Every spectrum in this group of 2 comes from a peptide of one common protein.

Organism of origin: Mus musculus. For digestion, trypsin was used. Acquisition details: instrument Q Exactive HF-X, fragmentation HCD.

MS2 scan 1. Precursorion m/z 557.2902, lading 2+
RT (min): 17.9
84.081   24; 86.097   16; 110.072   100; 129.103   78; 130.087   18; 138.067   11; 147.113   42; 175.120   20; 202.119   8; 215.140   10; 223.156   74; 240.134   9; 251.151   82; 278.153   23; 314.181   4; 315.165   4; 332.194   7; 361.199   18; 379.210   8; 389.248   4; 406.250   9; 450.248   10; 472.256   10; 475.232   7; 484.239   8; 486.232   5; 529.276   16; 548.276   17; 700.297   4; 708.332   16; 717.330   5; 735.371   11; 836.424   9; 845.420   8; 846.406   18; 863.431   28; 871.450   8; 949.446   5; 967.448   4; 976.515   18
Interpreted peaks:
* 147.113 = y1 +K
* 278.153 = y2 +M
* 406.250 = y3 +K
* 735.371 = y6 +AEE
* 863.431 = y7 +Q
* 976.515 = y8 +L
* 251.151 = b2 +HL
* 379.210 = b3 +Q
* 450.248 = b4 +A
* 708.332 = b6 +EE
* 836.424 = b7 +K
* 484.239 = b8²⁺ +M
* 129.103 = y1-H2O
* 130.087 = y1-NH3
* 845.420 = y7-H2O
* 846.406 = y7-NH3
* 361.199 = b3-H2O
* 475.232 = b8-H2O²⁺
* 223.156 = a2
* 84.081 = immonium K-NH3
* 86.097 = immonium L/I
* 110.072 = immonium H
Assignment: HLQAEEKMK
Estimated probability: 0.99

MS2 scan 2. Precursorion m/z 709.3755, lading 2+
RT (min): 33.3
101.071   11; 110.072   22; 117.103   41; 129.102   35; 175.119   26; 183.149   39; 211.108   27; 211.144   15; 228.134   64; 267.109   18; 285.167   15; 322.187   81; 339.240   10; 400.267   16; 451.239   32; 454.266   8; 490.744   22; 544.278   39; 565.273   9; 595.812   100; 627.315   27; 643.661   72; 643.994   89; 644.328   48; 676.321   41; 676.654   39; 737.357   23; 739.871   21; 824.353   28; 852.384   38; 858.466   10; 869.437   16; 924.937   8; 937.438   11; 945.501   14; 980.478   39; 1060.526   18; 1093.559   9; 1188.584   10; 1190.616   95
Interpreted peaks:
* 175.119 = y1 +R
* 322.187 = y2 +F
* 565.273 = y4 +QD
* 737.357 = y6 +TA
* 852.384 = y7 +D
* 980.478 = y8 +K
* 490.744 = y8²⁺
* 1093.559 = y9 +I
* 1190.616 = y10 +P
* 595.812 = y10²⁺
* 228.134 = b2 +VQ
* 211.108 = b2-NH3
* 183.149 = PI-CO internal
* 211.144 = PI internal
* 339.240 = PIK internal
* 454.266 = PIKD internal
* 101.071 = immonium Q
Assignment: VQPIKDTAQDFR
Estimated probability: 0.99
Further peaks fit a co-eluting peptide: HEIANSDGLQDSSEELPRK (3+), giving b2 267.109, y3 400.267, b8 824.353, y7 858.466, b9 937.438, y8 945.501, y9 1060.526, y10 1188.584

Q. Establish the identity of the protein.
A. E3 ubiquitin-protein ligase TRIM35 (Trim35, Q8C006).

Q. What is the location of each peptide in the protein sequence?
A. VQPIKDTAQDFR (134-145), HLQAEEKMK (217-225).

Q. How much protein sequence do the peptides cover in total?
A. Together they cover 21 out of 501 residues (4%).